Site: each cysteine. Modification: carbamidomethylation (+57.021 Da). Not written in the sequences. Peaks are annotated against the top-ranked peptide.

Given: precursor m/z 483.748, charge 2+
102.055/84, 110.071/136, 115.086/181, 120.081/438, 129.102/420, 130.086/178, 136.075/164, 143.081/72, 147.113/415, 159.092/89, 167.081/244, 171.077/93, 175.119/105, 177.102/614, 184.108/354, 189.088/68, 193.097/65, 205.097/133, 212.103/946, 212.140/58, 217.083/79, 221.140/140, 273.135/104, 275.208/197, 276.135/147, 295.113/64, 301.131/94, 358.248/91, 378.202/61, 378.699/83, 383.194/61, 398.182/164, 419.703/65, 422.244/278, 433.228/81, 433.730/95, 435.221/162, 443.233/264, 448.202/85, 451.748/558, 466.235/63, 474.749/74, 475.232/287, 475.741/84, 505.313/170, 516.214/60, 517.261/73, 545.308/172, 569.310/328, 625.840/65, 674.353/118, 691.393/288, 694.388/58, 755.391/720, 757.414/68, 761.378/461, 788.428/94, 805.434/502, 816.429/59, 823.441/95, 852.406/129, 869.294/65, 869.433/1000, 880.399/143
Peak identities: 147.11 is y1 +K, 275.21 is y2 +K, 422.24 is y3 +M(ox), 569.31 is y4 +F, 755.39 is y5 +W, 378.20 is y5++, 869.43 is y6 +N, 435.22 is y6++, 212.10 is b2 +PN, 398.18 is b3 +W, 129.10 is y1-H2O, 130.09 is y1-NH3, 505.31 is y4-CH4SO, 691.39 is y5-CH4SO, 805.43 is y6-CH4SO, 852.41 is y6-NH3, 184.11 is a2, 451.75 is prec-CH4SO++, 475.23 is prec-NH3++, 273.14 is int(NW-CO), 295.11 is int(FM(ox)), 301.13 is int(NW), 120.08 is imm F, 159.09 is imm W
Shortlist:
1) PNWFM(ox)KK (prob. 0.99)
Molecular formula: C46H67N11O10S; Theoretical neutral mass: 965.4793 Da; Matched intensity: 62%; Bond coverage: 6 of 6; Species: Homo sapiens; Observed mass: 965.481 Da; Order taken from the database: none

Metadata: Source species: Homo sapiens. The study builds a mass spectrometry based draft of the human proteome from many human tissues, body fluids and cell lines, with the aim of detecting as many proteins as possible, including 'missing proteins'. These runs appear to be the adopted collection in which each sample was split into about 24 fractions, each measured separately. Fragmentation | HCD.